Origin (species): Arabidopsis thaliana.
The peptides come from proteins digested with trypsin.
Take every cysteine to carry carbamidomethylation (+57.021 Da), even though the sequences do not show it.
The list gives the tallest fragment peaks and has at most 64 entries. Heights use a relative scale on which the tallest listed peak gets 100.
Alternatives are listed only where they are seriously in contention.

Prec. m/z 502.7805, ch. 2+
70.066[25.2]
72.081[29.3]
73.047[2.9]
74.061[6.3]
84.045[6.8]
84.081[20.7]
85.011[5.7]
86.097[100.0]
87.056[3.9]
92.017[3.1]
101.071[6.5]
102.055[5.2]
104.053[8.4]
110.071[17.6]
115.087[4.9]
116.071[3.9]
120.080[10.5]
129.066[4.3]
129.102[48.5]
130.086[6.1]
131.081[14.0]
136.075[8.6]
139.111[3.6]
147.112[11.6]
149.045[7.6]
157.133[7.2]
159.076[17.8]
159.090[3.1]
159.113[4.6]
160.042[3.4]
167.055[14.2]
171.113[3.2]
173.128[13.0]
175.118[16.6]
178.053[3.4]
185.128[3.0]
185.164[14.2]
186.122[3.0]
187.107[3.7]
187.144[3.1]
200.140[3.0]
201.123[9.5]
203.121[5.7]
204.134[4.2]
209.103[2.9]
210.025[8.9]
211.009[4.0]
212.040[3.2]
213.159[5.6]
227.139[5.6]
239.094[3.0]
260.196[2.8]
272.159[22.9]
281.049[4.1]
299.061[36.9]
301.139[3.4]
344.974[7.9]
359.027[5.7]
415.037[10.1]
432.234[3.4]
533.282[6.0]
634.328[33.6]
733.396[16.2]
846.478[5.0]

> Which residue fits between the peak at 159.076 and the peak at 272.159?
The gap is 113.083, which matches leucine or isoleucine (L/I), residue mass 113.084.

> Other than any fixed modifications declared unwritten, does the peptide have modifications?
No, there is none to report.

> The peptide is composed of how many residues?
Residue count: 9.

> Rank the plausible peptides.
SALVTTAWR - 98%

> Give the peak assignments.
175.118 (y1) | 432.234 (y3) | 533.282 (y4) | 634.328 (y5) | 733.396 (y6) | 846.478 (y7) | 159.076 (b2) | 272.159 (b3) | 131.081 (a2) | 72.081 (Imm-V) | 74.061 (Imm-T) | 86.097 (Imm-L/I) | 159.090 (Imm-W)

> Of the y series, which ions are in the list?
y1, y3, y4, y5, y6 and y7.

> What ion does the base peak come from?
The peak at m/z 86.097 is the ion Imm-L/I, which here means the immonium ion of leucine or isoleucine.

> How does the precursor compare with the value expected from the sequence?
From the calculated m/z, 502.7798, an error of +1.4 ppm follows.